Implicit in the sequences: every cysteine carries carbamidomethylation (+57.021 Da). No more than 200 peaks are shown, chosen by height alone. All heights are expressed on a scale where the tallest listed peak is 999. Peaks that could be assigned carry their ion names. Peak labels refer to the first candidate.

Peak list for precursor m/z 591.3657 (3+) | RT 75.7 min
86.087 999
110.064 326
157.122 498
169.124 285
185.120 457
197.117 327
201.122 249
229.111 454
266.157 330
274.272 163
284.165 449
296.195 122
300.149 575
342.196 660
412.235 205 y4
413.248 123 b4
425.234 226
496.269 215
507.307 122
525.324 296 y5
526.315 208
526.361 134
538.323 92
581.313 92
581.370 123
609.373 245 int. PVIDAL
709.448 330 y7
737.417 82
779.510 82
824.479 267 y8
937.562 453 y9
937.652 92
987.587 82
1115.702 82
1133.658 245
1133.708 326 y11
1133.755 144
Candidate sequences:
* IALDLLPVIDALLGAHK - 0.99
Chemical formula: C83H142N20O22; Precursor mass error: +8.2 ppm; Explained intensity: 22%; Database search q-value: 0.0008; Source protein: Protein GrpE (grpE, P55970); Precursor neutral mass: 1771.075 Da; Order not fixed by the main ion series: I1-D4, P7-V8, A11-L12, G14-K17

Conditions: Sample conditions: organism: Helicobacter pylori. Proteins were cut into peptides with trypsin.